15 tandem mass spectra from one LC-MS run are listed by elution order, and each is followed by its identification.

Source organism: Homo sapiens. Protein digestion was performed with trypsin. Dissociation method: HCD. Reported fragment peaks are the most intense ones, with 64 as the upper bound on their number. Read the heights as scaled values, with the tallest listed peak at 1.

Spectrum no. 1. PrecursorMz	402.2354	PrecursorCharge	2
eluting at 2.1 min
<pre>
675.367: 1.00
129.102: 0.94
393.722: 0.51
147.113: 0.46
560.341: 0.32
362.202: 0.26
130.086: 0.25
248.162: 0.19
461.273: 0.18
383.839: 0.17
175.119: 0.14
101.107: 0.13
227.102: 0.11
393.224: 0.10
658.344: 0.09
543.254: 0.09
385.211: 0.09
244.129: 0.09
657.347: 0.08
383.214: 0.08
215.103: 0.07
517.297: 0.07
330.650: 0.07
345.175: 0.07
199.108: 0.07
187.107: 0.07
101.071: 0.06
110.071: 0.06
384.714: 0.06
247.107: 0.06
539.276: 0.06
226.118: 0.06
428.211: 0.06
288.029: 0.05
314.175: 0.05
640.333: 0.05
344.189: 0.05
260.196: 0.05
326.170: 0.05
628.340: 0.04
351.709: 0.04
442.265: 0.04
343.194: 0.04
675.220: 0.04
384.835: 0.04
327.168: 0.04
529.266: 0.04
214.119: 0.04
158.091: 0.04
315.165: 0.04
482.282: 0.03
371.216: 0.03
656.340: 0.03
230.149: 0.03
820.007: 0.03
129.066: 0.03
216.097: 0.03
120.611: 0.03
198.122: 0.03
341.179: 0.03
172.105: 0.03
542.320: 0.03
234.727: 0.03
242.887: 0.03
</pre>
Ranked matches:
1. KDVVNTK: almost certain
Assignments:
675.367	y6
129.102	y1-18
393.722	precursor-17^2
147.113	y1
560.341	y5
362.202	y3
130.086	y1-17
248.162	y2
461.273	y4
101.107	a1
227.102	b2-17
393.224	precursor-18^2
658.344	y6-17
244.129	b2
657.347	b6
215.103	int. DV
345.175	y3-17
187.107	int. DV-28
539.276	b5-17
226.118	b2-18
428.211	int. DVVN
640.333	b6-17
344.189	y3-18
326.170	b3-17
442.265	b4
343.194	b3
214.119	int. VN
315.165	int. VNT
230.149	y2-18
216.097	int. NT

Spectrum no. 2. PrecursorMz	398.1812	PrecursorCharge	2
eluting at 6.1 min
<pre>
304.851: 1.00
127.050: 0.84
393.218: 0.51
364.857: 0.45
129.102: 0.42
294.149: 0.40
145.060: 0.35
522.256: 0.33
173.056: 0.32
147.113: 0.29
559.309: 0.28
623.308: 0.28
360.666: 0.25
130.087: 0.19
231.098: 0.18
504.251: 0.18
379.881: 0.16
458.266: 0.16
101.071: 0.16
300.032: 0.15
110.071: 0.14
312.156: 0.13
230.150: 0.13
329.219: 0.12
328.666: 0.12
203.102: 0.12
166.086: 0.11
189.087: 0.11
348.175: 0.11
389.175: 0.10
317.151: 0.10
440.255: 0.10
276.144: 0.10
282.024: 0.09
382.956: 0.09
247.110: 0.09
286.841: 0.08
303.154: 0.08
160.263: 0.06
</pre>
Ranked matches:
1. GDTEVM(ox)K: almost certain
Assignments:
393.218	y3
129.102	y1-18
294.149	y2
145.060	a2
522.256	y4
173.056	b2
147.113	y1
559.309	y5-64
623.308	y5
360.666	y6-18^2
130.087	y1-17
504.251	y4-18
312.156	y5^2
230.150	y2-64
329.219	y3-64
389.175	precursor-18^2
303.154	y5-18^2

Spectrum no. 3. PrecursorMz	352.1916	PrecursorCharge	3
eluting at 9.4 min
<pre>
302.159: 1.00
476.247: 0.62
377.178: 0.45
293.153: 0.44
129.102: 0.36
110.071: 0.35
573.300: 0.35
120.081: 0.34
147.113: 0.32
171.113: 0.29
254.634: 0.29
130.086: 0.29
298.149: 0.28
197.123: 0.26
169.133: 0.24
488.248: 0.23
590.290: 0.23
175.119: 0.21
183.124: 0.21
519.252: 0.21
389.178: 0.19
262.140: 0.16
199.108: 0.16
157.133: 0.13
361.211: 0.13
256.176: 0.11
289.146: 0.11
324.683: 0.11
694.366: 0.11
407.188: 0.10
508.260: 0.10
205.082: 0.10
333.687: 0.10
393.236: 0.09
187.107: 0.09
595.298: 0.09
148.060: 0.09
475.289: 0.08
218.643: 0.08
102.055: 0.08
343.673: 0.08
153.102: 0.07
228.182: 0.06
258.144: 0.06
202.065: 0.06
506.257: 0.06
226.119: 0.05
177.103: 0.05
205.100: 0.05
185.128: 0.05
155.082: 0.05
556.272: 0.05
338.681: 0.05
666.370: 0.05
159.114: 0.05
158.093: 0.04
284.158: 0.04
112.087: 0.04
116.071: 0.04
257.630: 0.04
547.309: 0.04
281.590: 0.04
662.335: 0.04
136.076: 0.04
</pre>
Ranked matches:
1. RVHDSVVDK: almost certain
Assignments:
129.102	y1-18
110.071	imm. H
120.081	b2-17^2
147.113	y1
254.634	b4^2
130.086	y1-17
298.149	b5^2
197.123	b3^2
262.140	y2
361.211	y3
256.176	b2
289.146	b5-18^2
694.366	b6
508.260	b4
393.236	b3
595.298	b5
228.182	a2
338.681	b6-18^2
666.370	a6
112.087	imm. R-17
547.309	y5
662.335	y6

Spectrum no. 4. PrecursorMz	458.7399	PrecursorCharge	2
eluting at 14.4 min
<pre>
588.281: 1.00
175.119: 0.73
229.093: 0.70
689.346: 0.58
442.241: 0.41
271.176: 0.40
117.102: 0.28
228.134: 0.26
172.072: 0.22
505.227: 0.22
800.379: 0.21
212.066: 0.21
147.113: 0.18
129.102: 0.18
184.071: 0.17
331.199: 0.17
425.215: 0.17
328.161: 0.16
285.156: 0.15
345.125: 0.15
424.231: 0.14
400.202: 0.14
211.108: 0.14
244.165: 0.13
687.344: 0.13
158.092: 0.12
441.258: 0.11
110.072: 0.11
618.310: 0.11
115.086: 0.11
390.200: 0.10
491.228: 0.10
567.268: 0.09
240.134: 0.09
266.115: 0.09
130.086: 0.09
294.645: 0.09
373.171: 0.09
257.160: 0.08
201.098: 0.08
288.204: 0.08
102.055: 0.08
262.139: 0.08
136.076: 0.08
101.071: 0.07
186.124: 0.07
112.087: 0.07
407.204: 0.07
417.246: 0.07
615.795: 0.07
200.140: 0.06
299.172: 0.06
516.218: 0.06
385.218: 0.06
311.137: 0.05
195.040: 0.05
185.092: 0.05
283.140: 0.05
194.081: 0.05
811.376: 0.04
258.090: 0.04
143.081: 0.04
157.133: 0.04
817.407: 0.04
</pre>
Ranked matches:
1. VQAIDQDK: almost certain
Assignments:
689.346	y6
271.176	a3
228.134	b2
505.227	y4
800.379	y7-17
147.113	y1
129.102	y1-18
400.202	y7-18^2
211.108	b2-17
618.310	y5
390.200	y3
130.086	y1-17
373.171	y3-17
262.139	y2
101.071	imm. Q
200.140	a2
299.172	b3
817.407	y7

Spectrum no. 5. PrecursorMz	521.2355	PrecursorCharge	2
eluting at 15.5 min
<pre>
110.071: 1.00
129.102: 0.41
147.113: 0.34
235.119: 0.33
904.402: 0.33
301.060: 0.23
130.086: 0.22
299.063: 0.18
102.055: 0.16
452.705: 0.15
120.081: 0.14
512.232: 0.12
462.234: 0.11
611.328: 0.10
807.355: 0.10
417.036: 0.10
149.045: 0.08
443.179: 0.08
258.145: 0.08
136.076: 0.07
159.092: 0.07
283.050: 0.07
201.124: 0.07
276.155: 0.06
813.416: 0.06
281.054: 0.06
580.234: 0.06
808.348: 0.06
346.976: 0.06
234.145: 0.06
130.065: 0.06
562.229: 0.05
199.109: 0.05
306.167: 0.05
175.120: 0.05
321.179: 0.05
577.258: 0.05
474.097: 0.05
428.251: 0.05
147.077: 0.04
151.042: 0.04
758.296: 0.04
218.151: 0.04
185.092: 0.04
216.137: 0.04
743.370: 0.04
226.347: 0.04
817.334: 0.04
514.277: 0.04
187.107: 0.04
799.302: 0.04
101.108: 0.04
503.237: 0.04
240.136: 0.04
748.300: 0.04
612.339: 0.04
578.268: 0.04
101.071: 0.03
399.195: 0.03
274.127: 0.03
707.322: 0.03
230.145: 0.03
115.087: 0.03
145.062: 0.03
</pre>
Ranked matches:
1. HPTEDWEK: almost certain
Assignments:
110.071	imm. H
129.102	y1-18
147.113	y1
235.119	b2
904.402	y7
130.086	y1-17
102.055	imm. E
452.705	y7^2
512.232	precursor-18^2
462.234	y3
807.355	y6
443.179	int. PTED
258.145	y2-18
159.092	imm. W
276.155	y2
580.234	b5
562.229	b5-18
199.109	int. PT
577.258	y4
758.296	int. PTEDWE
101.108	imm. K
748.300	b6-18

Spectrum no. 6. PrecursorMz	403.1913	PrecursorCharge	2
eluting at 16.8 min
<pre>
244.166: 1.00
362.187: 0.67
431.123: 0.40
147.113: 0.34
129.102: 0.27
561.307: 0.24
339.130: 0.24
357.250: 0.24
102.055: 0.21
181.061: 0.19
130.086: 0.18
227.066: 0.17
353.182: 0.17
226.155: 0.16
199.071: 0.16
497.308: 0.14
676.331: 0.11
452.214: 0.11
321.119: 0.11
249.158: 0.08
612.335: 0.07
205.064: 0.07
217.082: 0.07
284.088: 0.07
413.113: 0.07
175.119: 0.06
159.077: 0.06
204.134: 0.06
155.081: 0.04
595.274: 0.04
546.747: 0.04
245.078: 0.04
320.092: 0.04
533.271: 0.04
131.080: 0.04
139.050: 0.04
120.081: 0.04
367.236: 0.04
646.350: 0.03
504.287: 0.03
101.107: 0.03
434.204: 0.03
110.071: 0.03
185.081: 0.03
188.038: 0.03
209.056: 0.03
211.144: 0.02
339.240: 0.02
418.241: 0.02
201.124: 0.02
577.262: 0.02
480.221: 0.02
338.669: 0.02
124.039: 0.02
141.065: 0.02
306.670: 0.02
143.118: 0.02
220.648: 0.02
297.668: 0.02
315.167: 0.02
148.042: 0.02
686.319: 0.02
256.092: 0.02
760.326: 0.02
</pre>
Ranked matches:
1. EDGM(ox)LPK: almost certain
Assignments:
244.166	y2
431.123	b4-18
147.113	y1
129.102	y1-18
561.307	y5
357.250	y3
102.055	a1
130.086	y1-17
227.066	b2-18
226.155	y2-18
497.308	y5-64
676.331	y6
612.335	y6-64
205.064	int. GM(ox)
217.082	a2
284.088	b3-18
595.274	b6-64
245.078	b2
320.092	int. DGM(ox)
504.287	y4
101.107	imm. K
211.144	int. LP
339.240	y3-18
338.669	y6^2
306.670	y6-64^2

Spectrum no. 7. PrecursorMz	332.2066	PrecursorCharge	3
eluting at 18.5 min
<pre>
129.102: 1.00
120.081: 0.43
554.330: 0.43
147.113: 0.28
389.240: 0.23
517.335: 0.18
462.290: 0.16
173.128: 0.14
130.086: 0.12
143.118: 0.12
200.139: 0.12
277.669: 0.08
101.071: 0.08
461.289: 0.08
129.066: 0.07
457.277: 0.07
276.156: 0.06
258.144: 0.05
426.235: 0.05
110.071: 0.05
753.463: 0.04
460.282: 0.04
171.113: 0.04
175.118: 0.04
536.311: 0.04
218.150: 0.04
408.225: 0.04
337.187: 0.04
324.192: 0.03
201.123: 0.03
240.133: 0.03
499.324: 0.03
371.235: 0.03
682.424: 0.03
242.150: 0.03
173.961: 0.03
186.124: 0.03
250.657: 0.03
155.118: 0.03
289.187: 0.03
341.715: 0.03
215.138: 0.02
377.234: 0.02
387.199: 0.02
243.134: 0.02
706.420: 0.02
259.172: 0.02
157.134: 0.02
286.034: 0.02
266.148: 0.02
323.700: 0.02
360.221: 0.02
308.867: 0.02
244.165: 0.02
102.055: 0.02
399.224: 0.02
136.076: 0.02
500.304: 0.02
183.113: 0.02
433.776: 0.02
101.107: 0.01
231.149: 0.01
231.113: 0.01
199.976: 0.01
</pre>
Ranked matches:
1. AGLAKPPAAAK: almost certain
Assignments:
129.102	y1-18
554.330	y6
147.113	y1
462.290	y10^2
130.086	y1-17
200.139	y2-18
277.669	y6^2
101.071	a2
129.066	b2
457.277	y5
753.463	y8
218.150	y2
408.225	int. PPAAA
337.187	int. PPAA
201.123	y2-17
240.133	int. PAA
682.424	y7
242.150	b3
289.187	y3
341.715	y7^2
377.234	y8^2
706.420	b8
266.148	int. PPA
360.221	y4
433.776	y9^2
101.107	imm. K

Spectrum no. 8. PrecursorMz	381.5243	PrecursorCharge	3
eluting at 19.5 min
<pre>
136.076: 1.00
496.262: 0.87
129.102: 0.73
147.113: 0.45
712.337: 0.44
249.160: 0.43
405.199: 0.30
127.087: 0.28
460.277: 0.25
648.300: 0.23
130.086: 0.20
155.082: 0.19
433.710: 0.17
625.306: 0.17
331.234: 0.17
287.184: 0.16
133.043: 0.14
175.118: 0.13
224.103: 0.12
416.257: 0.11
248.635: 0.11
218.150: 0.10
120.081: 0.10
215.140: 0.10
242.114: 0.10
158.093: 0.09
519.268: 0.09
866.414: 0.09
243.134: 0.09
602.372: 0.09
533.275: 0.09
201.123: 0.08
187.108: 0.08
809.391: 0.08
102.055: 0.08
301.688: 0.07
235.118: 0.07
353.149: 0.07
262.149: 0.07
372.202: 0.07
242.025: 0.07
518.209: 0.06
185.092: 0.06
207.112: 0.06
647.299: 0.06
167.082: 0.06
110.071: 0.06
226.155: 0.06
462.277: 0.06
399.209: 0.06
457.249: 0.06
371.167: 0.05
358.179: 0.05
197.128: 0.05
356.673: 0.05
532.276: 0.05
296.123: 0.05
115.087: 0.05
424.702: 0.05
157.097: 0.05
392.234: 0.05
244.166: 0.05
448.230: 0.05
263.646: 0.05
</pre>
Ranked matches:
1. LYGPSEPHSR: almost certain
Assignments:
136.076	imm. Y
496.262	y4
712.337	y6
249.160	a2
405.199	y7^2
127.087	int. GP-28
155.082	int. GP
433.710	y8^2
625.306	y5
175.118	y1
224.103	int. GPS-18
248.635	y4^2
242.114	int. GPS
158.093	y1-17
866.414	y8
809.391	y7
102.055	imm. E
235.118	int. PH
262.149	y2
185.092	int. PS
647.299	b6
167.082	int. PS-18
110.071	imm. H
399.209	y3
356.673	y6^2
424.702	y8-18^2
157.097	int. PS-28

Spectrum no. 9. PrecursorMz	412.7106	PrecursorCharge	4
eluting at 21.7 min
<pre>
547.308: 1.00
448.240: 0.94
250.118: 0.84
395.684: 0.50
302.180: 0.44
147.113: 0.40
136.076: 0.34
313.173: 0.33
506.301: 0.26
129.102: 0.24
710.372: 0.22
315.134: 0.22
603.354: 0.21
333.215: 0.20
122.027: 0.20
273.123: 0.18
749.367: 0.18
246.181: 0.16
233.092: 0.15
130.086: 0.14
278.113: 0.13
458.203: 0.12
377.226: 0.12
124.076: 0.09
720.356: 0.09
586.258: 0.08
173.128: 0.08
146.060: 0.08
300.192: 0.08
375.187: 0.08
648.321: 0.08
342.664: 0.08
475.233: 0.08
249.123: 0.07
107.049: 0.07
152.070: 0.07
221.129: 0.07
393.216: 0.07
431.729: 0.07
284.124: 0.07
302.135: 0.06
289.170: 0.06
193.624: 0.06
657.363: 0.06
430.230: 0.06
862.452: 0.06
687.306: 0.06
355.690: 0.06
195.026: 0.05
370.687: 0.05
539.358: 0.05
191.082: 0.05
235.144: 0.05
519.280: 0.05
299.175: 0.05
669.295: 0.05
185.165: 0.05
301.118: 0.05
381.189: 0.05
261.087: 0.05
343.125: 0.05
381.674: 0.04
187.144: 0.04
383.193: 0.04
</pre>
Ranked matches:
1. DRADQTVLTEDEKK: highly likely
Assignments:
147.113	y1
129.102	y1-18
749.367	y6
130.086	y1-17
458.203	b4
586.258	b5
375.187	y6^2
648.321	y5
431.729	y7^2
193.624	y3-18^2
862.452	y7
687.306	b6
519.280	y4
669.295	b6-18

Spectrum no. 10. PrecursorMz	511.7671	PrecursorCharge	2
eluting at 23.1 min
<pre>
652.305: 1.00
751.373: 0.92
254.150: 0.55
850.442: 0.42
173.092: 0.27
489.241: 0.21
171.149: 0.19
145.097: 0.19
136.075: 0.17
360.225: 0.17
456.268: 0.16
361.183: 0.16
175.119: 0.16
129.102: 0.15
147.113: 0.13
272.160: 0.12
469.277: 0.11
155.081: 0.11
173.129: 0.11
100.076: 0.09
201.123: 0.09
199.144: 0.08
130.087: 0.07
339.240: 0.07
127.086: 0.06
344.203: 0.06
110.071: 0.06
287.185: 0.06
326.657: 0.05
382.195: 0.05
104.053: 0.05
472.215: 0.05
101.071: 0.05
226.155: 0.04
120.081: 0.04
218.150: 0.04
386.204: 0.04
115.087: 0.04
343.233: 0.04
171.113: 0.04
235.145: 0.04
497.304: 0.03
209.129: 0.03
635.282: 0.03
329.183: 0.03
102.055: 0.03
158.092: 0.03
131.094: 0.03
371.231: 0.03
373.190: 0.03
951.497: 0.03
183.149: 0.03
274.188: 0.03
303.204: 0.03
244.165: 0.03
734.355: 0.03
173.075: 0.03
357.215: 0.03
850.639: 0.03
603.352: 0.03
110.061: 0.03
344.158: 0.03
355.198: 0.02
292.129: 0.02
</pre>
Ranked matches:
1. ATVVYQGER: almost certain
Assignments:
652.305	y5
751.373	y6
254.150	b3-18
850.442	y7
173.092	b2
489.241	y4
171.149	int. VV-28
145.097	a2
136.075	imm. Y
361.183	y3
175.119	y1
272.160	b3
155.081	b2-18
173.129	int. TV-28
201.123	int. TV
199.144	int. VV
326.657	y5^2
472.215	y4-17
101.071	imm. Q
343.233	a4
635.282	y5-17
102.055	imm. E
158.092	y1-17
371.231	b4
951.497	y8
244.165	a3
344.158	y3-17
292.129	int. YQ

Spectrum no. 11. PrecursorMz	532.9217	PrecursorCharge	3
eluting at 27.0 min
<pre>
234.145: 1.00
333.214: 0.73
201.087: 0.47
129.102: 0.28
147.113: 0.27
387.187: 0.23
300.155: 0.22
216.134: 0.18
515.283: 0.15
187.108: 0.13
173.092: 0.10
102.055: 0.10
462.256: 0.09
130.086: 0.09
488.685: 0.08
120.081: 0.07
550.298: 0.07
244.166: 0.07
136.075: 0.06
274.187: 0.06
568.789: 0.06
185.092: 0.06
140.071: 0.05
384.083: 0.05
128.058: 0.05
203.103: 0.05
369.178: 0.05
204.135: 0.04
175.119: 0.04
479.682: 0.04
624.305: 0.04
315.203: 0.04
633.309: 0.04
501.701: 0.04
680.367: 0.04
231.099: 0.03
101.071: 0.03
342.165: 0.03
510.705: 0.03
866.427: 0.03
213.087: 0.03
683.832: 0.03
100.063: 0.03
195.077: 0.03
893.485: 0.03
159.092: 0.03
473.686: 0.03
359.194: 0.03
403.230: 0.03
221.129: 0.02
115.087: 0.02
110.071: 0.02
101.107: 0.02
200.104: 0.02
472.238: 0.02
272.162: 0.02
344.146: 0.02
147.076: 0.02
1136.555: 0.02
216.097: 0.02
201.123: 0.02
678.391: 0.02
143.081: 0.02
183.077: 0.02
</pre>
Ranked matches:
1. ETTENENTKFEVR: highly likely
Assignments:
102.055	a1
120.081	imm. F
550.298	y4
274.187	y2
568.789	y9^2
203.103	a2
175.119	y1
624.305	y10-18^2
633.309	y10^2
231.099	b2
213.087	b2-18
683.832	y11^2
893.485	y7
403.230	y3
101.107	imm. K
678.391	y5

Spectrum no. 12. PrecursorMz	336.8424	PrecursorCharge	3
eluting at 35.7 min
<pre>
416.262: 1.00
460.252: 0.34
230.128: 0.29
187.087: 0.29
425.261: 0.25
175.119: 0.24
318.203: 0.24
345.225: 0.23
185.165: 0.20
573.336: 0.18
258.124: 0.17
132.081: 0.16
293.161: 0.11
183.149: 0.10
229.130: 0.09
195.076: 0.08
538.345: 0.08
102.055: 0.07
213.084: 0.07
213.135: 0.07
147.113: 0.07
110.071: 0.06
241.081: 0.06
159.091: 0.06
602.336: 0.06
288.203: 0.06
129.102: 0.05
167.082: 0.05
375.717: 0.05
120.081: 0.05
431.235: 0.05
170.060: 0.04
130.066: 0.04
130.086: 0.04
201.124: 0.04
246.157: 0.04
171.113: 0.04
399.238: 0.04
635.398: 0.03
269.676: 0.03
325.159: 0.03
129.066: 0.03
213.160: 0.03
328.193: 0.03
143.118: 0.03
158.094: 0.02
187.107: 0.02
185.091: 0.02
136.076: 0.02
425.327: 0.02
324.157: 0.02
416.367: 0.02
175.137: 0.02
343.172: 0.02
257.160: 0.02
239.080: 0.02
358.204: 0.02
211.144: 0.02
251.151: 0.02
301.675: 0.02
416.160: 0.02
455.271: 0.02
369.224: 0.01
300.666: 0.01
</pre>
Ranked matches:
1. EEDPIHLR: almost certain
Assignments:
425.261	y3
175.119	y1
318.203	y5^2
538.345	y4
102.055	a1
213.135	y3^2
110.071	imm. H
241.081	b2-18
288.203	y2
375.717	y6^2
431.235	y7-18^2
635.398	y5
269.676	y4^2
158.094	y1-17

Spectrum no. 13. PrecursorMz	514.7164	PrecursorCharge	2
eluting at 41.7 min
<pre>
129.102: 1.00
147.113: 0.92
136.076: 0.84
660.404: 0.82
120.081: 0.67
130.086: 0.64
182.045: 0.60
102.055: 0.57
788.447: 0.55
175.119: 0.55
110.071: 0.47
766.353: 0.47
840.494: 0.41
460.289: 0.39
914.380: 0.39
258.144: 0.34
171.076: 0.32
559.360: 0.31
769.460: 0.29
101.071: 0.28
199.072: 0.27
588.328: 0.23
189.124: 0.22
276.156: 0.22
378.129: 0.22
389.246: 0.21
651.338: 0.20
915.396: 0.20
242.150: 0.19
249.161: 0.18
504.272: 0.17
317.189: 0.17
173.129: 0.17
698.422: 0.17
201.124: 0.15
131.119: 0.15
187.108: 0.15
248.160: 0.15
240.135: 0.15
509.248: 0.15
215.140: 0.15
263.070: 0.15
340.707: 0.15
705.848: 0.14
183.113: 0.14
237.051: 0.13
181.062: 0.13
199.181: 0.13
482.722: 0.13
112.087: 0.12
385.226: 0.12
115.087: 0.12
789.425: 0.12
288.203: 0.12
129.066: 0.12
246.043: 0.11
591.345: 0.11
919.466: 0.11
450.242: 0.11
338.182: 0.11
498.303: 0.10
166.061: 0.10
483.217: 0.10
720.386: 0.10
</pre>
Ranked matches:
1. DM(ox)DFDIEK: almost certain
Assignments:
129.102	y1-18
147.113	y1
120.081	imm. F
130.086	y1-17
102.055	imm. E
766.353	y6
258.144	y2-18
199.072	b2-64
276.156	y2
378.129	int. DFD
389.246	y3
651.338	y5
504.272	y4
263.070	b2

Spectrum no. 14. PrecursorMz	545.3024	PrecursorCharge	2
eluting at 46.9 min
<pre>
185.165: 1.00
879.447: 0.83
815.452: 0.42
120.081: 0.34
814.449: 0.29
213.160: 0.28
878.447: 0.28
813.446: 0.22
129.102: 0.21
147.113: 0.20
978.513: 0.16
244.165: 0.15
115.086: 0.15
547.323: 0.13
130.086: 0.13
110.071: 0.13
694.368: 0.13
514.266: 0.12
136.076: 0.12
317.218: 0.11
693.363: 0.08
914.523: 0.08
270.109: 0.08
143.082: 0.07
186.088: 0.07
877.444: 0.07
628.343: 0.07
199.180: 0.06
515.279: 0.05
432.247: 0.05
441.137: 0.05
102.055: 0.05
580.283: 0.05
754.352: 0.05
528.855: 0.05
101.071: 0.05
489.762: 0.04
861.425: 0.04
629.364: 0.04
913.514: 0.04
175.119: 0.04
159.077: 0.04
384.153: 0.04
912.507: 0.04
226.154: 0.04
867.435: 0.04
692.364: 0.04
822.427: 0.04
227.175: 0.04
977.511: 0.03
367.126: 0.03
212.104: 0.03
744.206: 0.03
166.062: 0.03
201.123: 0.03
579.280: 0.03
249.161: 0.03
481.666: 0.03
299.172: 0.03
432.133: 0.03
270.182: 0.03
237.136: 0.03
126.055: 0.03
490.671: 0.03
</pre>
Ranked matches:
1. IVGQLM(ox)DGLK: almost certain
Assignments:
185.165	a2
213.160	b2
813.446	y8-64
129.102	y1-18
147.113	y1
130.086	y1-17
317.218	y3
877.444	y8
515.279	y5-64
432.247	y4
101.071	imm. Q
692.364	y6
579.280	y5
299.172	int. GQL
270.182	b3

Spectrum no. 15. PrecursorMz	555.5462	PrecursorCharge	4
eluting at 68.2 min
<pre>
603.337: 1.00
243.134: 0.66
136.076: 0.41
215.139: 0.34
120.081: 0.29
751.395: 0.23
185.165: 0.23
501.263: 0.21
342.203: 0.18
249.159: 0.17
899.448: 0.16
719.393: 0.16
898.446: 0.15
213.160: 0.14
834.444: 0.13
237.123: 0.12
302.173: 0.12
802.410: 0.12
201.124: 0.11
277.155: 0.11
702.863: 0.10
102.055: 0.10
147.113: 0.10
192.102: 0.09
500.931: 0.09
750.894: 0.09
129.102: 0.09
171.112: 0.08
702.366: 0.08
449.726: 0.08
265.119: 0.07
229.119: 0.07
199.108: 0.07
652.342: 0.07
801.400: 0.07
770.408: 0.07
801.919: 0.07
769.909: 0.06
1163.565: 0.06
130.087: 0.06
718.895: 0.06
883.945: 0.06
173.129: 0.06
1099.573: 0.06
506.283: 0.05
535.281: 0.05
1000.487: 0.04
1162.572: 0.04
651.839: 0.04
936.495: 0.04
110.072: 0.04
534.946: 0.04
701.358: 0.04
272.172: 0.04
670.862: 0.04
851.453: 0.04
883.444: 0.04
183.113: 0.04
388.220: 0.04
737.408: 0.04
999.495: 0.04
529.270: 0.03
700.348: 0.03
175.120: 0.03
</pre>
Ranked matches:
1. IEVLYTPTAM(ox)IRPDPPHPR: almost certain
Assignments:
603.337	y5
243.134	b2
136.076	imm. Y
215.139	a2
185.165	int. VL-28
342.203	b3
249.159	int. LY-28
719.393	b6
213.160	int. VL
237.123	int. YT-28
302.173	y5^2
201.124	int. EV-28
277.155	int. LY
702.863	y12^2 isotope
102.055	imm. E
500.931	y13^3
750.894	y13^2
171.112	int. TP-28
702.366	y12^2
265.119	int. YT
229.119	int. EV
199.108	int. TP
718.895	y13-64^2
506.283	y4
651.839	y11^2
110.072	imm. H
272.172	y2
700.348	y6-18
175.120	y1